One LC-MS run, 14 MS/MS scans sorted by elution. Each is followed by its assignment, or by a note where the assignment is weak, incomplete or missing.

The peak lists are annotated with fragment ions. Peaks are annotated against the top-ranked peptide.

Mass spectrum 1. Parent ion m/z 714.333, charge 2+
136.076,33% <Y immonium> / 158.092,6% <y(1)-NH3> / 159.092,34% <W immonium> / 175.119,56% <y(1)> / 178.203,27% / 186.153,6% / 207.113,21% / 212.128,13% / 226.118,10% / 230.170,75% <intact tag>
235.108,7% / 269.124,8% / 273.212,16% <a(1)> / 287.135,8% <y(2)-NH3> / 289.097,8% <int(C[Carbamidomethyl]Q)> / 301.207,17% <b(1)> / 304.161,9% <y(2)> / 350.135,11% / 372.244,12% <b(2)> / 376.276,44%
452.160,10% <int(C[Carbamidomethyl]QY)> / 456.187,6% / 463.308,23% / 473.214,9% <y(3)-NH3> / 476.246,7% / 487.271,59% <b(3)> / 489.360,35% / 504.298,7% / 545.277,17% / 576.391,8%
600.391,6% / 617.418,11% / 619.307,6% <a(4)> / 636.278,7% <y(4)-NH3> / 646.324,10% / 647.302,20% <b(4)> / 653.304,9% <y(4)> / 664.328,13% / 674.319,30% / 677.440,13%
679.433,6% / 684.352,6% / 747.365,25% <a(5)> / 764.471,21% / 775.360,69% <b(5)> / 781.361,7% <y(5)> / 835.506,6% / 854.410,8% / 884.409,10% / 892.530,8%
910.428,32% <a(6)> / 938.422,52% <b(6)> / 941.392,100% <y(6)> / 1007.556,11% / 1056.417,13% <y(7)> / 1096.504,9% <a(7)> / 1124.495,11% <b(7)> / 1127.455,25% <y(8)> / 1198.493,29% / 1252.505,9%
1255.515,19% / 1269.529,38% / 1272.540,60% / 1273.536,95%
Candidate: [TMT6plex]-AADC[Carbamidomethyl]QYWER
P(correct): 99%
Calculated monoisotopic mass: 1426.6502 Da | Taxon: Mus musculus

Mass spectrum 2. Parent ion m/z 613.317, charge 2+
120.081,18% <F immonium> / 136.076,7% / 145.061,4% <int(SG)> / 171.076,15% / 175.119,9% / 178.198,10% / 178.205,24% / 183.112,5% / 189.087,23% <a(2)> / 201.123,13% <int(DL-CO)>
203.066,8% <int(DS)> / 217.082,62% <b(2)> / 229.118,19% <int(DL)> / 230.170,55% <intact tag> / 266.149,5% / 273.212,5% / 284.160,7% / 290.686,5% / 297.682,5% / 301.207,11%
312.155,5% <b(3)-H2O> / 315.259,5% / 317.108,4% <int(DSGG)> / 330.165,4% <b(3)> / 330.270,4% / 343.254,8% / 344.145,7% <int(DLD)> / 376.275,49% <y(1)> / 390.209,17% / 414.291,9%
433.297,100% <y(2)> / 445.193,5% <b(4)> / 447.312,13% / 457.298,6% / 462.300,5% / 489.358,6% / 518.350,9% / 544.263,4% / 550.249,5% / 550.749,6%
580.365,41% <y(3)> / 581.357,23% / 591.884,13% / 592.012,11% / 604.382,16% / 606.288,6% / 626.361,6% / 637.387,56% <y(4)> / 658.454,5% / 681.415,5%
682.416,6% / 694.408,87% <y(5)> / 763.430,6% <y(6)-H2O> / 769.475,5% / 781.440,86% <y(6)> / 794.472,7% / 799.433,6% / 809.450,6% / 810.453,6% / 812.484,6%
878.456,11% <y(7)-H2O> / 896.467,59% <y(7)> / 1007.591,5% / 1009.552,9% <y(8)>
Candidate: TDLDSGGFGK[TMT6plex]
P(correct): 99%
Calculated monoisotopic mass: 1224.6189 Da | Taxon: Mus musculus

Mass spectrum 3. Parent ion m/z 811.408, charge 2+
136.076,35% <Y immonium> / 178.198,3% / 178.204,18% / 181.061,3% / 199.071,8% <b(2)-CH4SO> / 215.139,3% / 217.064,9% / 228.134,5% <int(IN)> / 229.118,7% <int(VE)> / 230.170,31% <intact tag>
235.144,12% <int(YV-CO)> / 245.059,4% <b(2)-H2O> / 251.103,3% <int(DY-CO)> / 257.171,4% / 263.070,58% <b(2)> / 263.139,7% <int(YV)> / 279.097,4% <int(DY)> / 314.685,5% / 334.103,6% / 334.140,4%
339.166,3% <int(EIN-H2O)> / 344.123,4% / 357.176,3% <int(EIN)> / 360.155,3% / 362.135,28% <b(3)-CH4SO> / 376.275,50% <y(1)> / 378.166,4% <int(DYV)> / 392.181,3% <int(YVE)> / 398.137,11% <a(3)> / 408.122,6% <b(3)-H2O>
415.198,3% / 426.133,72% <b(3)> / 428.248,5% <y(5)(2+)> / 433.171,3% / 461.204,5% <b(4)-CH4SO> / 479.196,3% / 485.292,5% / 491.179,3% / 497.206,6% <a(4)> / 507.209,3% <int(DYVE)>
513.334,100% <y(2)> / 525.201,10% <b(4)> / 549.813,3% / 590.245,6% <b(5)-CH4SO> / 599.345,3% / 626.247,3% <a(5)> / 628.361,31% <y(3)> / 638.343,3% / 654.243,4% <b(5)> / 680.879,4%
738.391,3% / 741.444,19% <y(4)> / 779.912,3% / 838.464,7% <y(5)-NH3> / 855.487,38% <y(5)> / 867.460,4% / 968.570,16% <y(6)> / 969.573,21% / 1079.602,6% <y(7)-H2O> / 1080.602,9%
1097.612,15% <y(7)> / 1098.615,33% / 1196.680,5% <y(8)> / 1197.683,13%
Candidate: M[Oxidation]DYVEINIDHK[TMT6plex]
P(correct): 99%
Calculated monoisotopic mass: 1620.8020 Da | Taxon: Mus musculus

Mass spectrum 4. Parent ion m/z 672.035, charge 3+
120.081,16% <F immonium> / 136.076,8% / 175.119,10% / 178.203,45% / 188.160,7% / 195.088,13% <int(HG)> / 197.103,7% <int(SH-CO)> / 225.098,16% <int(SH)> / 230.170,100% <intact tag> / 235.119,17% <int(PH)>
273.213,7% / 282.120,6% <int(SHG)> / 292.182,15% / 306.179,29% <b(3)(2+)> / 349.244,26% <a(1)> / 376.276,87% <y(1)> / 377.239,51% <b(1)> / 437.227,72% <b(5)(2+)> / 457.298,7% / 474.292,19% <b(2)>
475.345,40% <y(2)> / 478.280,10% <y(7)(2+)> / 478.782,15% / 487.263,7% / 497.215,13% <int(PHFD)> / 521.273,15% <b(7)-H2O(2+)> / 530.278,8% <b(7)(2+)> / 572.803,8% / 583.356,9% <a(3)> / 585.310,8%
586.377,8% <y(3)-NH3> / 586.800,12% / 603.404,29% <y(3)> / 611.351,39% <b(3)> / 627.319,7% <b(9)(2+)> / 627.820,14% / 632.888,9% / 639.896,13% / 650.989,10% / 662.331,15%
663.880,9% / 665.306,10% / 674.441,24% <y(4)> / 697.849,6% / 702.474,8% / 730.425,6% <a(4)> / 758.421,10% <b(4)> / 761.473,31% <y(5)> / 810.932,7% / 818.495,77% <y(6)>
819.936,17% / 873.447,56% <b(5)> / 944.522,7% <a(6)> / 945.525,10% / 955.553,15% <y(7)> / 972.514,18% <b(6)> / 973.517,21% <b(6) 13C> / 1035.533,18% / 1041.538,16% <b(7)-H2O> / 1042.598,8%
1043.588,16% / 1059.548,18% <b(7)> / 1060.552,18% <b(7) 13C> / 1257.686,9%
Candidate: [TMT6plex]-FPHFDVSHGSAQVK[TMT6plex]
P(correct): 99%
Calculated monoisotopic mass: 2013.0838 Da

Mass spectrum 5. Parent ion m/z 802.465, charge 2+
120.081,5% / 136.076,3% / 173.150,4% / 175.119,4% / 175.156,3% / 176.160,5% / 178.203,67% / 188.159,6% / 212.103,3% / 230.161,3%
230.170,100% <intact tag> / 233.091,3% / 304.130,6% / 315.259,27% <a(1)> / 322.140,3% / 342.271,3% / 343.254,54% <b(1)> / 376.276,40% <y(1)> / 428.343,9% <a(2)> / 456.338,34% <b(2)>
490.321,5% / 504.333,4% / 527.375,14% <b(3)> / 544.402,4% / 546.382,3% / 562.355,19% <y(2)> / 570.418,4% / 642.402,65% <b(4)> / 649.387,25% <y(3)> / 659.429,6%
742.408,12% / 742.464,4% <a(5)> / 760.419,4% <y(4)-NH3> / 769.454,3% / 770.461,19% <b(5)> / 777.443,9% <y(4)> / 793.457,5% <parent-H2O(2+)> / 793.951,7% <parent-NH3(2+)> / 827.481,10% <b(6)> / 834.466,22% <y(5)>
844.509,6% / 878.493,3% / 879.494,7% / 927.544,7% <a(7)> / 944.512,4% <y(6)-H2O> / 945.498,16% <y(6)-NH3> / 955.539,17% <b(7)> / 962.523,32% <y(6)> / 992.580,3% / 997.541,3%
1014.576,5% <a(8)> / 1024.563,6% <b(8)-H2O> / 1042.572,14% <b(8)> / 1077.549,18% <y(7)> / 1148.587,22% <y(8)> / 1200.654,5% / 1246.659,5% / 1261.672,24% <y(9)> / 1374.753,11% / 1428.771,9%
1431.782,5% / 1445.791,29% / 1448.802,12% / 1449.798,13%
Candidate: [TMT6plex]-LLADQGQSWK[TMT6plex]
P(correct): 99%
Calculated monoisotopic mass: 1602.9135 Da

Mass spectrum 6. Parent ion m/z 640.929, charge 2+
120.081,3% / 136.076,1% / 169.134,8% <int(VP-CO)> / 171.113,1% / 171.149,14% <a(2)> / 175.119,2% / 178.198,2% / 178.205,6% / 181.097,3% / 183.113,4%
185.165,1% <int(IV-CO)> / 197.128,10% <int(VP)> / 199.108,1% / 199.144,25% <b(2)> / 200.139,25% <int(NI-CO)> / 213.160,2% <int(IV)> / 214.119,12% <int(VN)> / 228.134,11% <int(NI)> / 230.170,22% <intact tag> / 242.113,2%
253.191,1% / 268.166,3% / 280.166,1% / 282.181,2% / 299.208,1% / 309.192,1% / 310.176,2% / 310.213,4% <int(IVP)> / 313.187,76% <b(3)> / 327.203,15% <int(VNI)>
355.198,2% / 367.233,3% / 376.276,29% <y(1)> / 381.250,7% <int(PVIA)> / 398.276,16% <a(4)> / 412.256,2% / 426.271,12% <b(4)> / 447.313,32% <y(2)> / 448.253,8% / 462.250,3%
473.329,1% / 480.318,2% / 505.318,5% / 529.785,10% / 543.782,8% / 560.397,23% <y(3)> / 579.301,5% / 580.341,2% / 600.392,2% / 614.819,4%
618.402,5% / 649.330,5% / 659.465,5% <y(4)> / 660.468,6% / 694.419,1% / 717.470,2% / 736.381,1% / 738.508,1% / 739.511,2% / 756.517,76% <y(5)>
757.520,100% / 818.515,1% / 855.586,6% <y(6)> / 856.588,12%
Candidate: VVNIVPVIAK[TMT6plex]
P(correct): 99%
Calculated monoisotopic mass: 1279.8430 Da | Taxon: Mus musculus

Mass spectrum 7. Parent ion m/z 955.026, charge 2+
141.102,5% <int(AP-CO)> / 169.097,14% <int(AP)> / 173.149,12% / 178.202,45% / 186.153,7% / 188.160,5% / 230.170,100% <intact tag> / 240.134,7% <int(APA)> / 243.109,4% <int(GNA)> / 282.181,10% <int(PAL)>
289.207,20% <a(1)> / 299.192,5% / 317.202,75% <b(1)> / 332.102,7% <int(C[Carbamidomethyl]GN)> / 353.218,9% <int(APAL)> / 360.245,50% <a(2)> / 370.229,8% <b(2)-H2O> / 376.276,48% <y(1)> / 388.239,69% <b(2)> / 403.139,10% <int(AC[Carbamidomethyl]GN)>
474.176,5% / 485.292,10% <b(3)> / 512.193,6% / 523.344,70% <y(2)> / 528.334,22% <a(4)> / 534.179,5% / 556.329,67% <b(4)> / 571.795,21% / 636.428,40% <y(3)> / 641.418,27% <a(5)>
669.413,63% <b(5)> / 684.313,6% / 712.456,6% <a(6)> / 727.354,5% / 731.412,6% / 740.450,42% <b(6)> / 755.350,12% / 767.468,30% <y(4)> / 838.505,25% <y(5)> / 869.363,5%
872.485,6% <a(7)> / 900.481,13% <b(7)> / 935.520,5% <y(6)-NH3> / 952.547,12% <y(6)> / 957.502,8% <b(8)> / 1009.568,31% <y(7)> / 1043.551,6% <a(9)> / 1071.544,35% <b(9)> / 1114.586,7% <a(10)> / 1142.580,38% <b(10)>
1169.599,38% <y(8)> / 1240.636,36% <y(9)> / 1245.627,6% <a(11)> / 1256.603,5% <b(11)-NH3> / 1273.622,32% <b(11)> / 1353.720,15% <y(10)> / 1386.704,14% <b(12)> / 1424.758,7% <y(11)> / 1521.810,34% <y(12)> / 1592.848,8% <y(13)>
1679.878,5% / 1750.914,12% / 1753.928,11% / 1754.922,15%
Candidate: [TMT6plex]-SAPALAC[Carbamidomethyl]GNAMIFK[TMT6plex]
P(correct): 99%
Calculated monoisotopic mass: 1908.0367 Da | Taxon: Mus musculus

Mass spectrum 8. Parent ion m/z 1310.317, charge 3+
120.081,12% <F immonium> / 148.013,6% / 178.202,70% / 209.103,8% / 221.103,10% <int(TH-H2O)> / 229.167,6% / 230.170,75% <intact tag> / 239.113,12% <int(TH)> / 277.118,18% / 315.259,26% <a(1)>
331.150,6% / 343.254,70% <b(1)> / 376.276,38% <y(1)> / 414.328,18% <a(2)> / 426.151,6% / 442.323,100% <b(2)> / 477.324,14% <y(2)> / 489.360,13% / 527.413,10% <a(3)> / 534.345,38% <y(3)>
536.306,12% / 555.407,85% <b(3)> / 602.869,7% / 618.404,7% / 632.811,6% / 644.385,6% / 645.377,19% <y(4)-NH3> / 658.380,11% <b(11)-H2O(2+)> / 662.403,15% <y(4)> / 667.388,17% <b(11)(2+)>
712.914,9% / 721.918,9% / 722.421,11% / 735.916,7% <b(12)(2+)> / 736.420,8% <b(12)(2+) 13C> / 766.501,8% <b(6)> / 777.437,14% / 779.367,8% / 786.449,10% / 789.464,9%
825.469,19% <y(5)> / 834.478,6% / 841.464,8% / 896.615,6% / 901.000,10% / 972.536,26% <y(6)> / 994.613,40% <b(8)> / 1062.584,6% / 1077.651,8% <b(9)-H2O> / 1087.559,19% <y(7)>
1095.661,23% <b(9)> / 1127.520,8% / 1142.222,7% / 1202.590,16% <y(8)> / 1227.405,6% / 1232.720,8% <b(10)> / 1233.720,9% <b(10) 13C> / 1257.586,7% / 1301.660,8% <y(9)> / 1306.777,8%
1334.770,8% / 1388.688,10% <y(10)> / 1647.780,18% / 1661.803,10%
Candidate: [TMT6plex]-LVLPGGIDTHTHM[Oxidation]QFPFMGSQ[Deamidated]SVDDFYQGTK[TMT6plex]
P(correct): 45%
Other possibilities: [TMT6plex]-LVLPGGIDTHTHMQFPFM[Oxidation]GSQSVDDFYQGTK[TMT6plex] as its M+1 isotope - 15%; [TMT6plex]-LVLPGGIDTHTHM[Oxidation]Q[Deamidated]FPFMGSQSVDDFYQGTK[TMT6plex] - 15%; [TMT6plex]-LVLPGGIDTHTHM[Oxidation]QFPFMGSQSVDDFYQGTK[TMT6plex] as its M+1 isotope - 15%
Taxon: Mus musculus

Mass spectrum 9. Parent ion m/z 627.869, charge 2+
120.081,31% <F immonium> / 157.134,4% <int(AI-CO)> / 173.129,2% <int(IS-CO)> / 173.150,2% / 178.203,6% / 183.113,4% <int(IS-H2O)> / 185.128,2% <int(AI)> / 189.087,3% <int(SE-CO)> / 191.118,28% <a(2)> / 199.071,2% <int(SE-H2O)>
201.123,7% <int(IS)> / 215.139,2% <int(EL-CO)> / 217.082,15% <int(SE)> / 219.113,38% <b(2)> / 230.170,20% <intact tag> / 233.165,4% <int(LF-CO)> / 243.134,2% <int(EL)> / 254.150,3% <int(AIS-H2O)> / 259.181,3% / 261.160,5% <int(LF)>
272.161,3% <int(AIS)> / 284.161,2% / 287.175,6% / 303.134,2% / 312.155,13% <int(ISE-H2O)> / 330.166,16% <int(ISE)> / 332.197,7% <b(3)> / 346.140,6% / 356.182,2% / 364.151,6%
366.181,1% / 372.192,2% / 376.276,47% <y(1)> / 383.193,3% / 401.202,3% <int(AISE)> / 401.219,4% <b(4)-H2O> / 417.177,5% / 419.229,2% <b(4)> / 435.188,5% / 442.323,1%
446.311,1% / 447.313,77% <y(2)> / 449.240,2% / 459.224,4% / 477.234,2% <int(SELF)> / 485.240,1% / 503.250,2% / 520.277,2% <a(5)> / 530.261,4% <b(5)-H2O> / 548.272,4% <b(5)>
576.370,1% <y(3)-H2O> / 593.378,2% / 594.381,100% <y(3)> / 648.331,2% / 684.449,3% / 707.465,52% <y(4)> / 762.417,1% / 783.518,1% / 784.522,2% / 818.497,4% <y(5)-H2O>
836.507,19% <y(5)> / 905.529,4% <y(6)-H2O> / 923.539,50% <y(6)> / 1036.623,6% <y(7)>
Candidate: FAISELFAK[TMT6plex]
P(correct): 99%
Calculated monoisotopic mass: 1253.7223 Da | Taxon: Mus musculus

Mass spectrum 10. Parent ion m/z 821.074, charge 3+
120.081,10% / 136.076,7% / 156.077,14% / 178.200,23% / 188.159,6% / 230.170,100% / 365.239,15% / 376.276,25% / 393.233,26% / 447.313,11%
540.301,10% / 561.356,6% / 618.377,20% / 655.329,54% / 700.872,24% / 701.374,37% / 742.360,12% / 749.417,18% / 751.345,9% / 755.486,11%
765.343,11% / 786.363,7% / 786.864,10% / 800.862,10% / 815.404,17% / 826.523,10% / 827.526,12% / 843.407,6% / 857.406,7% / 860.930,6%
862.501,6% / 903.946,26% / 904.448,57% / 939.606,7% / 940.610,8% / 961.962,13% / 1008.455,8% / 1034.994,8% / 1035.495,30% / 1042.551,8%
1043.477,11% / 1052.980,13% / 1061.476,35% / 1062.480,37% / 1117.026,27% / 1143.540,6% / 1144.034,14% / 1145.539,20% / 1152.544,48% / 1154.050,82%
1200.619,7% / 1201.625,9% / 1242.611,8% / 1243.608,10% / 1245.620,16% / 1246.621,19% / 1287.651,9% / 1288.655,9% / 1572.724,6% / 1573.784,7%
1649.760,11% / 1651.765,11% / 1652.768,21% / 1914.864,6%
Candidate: none found

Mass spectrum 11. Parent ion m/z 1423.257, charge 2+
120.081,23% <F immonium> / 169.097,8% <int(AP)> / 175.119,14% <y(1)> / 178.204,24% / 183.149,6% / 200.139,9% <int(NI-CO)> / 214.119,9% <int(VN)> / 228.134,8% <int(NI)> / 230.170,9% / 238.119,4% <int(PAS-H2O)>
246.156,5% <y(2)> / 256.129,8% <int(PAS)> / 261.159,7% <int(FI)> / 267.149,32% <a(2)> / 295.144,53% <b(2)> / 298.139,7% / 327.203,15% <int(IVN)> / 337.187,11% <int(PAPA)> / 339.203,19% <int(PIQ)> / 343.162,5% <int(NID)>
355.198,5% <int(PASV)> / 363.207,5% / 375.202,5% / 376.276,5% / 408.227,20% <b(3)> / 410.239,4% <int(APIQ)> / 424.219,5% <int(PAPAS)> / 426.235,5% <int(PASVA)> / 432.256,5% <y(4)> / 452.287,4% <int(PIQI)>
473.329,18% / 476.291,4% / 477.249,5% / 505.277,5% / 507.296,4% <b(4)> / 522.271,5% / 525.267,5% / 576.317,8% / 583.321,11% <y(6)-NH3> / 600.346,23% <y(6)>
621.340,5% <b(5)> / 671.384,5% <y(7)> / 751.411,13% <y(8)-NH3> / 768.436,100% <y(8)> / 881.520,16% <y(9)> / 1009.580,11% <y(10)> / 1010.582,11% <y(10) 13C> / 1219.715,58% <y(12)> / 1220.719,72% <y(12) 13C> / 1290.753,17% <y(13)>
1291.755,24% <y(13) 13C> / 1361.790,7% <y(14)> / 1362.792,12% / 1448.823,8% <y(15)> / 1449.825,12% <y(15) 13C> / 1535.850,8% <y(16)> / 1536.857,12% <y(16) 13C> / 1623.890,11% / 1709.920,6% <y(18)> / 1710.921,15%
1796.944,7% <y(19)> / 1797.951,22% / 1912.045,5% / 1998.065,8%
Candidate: FFIVNIDSLSSSSSAAPIQIPAPASVAR
P(correct): 99%
Calculated monoisotopic mass: 2844.5022 Da | Taxon: Mus musculus

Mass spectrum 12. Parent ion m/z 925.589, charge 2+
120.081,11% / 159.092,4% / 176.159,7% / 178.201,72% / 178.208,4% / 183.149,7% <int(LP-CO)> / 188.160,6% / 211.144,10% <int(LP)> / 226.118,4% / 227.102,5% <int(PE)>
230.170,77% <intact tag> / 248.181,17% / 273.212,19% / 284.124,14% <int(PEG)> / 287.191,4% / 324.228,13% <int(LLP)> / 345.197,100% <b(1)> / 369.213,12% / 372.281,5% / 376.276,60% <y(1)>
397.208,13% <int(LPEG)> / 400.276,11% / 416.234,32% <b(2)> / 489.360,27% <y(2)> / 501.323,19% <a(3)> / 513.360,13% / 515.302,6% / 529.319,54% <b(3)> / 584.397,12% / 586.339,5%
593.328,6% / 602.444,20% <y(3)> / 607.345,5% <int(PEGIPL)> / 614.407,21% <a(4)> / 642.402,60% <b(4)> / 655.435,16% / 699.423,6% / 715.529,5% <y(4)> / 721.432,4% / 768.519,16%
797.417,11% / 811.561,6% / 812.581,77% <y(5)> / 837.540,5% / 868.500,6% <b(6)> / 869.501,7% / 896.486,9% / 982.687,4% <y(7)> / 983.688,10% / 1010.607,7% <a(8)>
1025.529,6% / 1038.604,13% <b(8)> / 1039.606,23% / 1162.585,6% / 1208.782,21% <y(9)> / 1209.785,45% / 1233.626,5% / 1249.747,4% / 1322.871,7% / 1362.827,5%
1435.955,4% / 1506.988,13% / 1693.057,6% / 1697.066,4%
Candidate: [TMT6plex]-N[Deamidated]ALLPEGIPLLLK[TMT6plex]
P(correct): 99%
Calculated monoisotopic mass: 1849.1694 Da | Taxon: Mus musculus

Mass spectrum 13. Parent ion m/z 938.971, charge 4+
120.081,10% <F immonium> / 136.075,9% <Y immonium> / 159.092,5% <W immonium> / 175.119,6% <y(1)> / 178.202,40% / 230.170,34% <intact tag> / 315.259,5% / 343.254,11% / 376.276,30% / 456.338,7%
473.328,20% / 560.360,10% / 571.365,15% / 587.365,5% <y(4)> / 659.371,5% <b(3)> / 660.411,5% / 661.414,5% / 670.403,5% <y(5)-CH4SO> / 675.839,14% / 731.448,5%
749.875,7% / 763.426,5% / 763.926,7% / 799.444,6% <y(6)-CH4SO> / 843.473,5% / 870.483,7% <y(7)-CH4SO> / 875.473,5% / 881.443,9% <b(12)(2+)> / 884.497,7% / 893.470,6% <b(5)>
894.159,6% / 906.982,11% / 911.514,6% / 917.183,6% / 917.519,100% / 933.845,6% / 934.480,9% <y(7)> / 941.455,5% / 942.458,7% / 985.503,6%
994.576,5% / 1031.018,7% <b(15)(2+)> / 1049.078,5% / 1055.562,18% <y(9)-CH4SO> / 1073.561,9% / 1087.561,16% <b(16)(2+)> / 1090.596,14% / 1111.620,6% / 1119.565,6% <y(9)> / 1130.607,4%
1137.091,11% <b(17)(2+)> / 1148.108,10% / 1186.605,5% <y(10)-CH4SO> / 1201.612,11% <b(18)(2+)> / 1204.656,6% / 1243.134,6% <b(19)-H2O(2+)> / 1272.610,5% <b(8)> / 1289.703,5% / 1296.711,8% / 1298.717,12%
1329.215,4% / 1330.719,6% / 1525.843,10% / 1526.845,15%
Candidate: [TMT6plex]-KWDSFYSEYLGRPTTLVETMGQAEM[Oxidation]WLIR
P(correct): 50%
Other possibilities: K[TMT6plex]WDSFYSEYLGRPTTLVETMGQAEM[Oxidation]WLIR - 40%

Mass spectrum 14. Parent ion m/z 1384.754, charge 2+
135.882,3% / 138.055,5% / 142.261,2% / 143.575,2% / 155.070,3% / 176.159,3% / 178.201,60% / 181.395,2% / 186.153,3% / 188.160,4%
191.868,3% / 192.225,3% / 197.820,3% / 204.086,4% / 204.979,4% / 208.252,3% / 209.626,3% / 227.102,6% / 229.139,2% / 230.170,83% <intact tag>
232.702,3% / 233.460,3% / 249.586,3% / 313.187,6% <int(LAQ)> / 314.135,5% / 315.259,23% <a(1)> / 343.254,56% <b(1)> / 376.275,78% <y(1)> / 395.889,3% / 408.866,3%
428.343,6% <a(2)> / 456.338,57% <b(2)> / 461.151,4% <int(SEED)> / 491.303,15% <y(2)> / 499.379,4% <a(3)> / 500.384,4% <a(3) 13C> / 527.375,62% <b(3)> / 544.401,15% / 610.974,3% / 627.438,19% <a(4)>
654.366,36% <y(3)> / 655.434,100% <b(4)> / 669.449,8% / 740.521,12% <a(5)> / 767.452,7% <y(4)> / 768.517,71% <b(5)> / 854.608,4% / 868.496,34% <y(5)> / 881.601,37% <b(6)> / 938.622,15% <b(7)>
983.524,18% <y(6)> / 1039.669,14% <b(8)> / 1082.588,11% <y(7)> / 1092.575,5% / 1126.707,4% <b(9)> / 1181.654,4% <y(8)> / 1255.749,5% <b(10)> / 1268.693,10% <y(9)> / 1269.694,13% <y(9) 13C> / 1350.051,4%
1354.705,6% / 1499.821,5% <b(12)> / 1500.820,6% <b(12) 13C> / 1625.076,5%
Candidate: [TMT6plex]-LLAQLLGTSEEDSVVDTIYDK[TMT6plex] as its M+1 isotope
P(correct): 99%
Calculated monoisotopic mass: 2766.4945 Da | Taxon: Mus musculus

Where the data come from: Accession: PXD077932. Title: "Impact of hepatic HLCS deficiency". Taxon: Mus musculus. Experimental condition: run type: fraction series; material: liver; genotype: Hlcs floxed; time: 24 h fasted; tmt mix: eGFP-injected control and iCre-injected Hlcs liver knockout; fraction: 11. The digestion used trypsin. Acquisition details: instrument Orbitrap Fusion Lumos, fragmentation HCD.